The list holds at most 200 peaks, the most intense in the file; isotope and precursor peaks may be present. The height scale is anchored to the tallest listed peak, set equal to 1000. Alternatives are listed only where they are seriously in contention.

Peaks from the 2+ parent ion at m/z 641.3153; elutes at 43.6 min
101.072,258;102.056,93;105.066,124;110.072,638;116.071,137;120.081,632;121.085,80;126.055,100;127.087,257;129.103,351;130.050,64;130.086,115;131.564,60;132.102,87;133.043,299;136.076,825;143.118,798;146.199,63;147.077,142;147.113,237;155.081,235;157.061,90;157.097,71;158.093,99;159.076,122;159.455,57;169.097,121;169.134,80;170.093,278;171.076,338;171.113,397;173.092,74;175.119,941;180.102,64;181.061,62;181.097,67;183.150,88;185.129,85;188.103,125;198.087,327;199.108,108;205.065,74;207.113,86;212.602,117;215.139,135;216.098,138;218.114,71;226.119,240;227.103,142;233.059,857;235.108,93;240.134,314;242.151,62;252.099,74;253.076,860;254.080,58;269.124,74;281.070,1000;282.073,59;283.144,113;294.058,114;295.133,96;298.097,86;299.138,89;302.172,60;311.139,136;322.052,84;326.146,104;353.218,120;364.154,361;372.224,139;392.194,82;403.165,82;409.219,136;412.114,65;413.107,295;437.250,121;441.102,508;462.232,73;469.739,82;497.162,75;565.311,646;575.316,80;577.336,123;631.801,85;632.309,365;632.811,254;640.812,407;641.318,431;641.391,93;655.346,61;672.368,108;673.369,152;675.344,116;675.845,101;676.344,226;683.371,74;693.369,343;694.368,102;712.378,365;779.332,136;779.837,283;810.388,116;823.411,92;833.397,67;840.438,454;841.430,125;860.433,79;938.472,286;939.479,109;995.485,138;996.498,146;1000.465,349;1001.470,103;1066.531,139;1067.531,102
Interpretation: QSAGPEFQYVR
Match confidence: 0.99
Other candidates: -
Molecular formula: C57H84N16O18
Theoretical neutral mass: 1280.6149 Da
Precursor error: +0.9 ppm
Explained intensity: 30%
Backbone bonds with an ion: 7 of 10
Taxon: Homo sapiens
Measured neutral mass: 1280.616 Da
Termini: one end was not made by the enzyme
Peak labels:
mz,ion
101.072,a1
102.056,E immonium
120.081,F immonium
121.085,F immonium M+1
136.076,Y immonium
158.093,y1-17
175.119,y1
188.103,a2
198.087,b2-18
216.098,b2
226.119,AGP internal
269.124,b3-18
326.146,b4-18
437.250,y3
469.739,y7^2+
565.311,y4
632.309,precursor-18^2+
632.811,precursor-18^2+ M+1
641.318,precursor^2+
712.378,y5
823.411,y6-18
938.472,y7
939.479,y7 M+1
995.485,y8
1066.531,y9
1067.531,y9 M+1

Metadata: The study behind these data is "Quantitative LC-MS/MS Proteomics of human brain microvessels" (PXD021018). The sample was obtained from Homo sapiens. Sample conditions: material: brain microvessels; extract: tryptic peptides (FASP). The proteins had been digested by trypsin. Fragment spectra were generated by HCD and measured on Q Exactive HF.